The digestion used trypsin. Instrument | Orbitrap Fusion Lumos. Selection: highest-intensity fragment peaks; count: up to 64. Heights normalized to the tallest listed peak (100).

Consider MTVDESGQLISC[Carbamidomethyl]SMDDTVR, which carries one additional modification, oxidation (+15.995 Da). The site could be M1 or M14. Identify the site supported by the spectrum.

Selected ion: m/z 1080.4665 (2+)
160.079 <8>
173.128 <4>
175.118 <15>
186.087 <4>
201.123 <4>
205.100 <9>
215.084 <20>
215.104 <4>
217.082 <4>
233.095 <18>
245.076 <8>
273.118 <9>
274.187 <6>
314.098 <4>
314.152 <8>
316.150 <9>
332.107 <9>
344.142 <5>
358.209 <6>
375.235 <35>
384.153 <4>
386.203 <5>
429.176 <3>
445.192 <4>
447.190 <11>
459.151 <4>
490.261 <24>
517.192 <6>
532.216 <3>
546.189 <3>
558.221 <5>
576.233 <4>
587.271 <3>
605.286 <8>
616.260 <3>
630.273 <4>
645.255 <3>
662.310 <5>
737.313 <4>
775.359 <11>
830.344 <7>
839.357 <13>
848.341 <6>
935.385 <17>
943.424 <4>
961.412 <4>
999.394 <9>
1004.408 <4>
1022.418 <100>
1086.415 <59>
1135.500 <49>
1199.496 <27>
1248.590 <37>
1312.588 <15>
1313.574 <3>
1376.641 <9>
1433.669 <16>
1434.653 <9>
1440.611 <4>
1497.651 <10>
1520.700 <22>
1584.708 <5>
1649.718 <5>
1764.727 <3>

There is a fit between b2+ at 233.095, y9+ at 1086.415 and y10+ at 1199.496 and M14, and none between b2+ at 233.095, y9+ at 1086.415 and y10+ at 1199.496 and M1. The site of modification is M14; the peptide is MTVDESGQLISC[Carbamidomethyl]SM[Oxidation]DDTVR.

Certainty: near certain, 99%
Assigned peaks:
y9-CH4SO+	1022.418
y9+	1086.415
y10-CH4SO+	1135.500
y11-CH4SO+	1248.590
y3+	375.235
y10+	1199.496
y4+	490.261
y14-CH4SO+	1520.700
b2-H2O+	215.084
b2+	233.095
y8-CH4SO+	935.385
y13-CH4SO+	1433.669
y11+	1312.588
y1+	175.118
y7+	839.357
b4+	447.190
y7-CH4SO+	775.359
y13+	1497.651
internal TVD	316.150
internal SGQ	273.118
y8+	999.394
y12-CH4SO+	1376.641
internal DES	332.107
a2+	205.100
internal DE	245.076
y5+	605.286
b3-H2O+	314.152
b8-H2O+	830.344
y3-NH3+	358.209
y2+	274.187
b8+	848.341
internal VDE	344.142
y14+	1584.708
b5-H2O+	558.221
internal SGQL	386.203
internal VD	215.104
internal DES-H2O	314.098
internal TVDE	445.192
b5+	576.233
internal ES	217.082
internal GQ	186.087
b9-H2O+	943.424
b9+	961.412
internal TV	201.123
internal TV-CO	173.128
b6-H2O+	645.255
y5-H2O+	587.271
b4-H2O+	429.176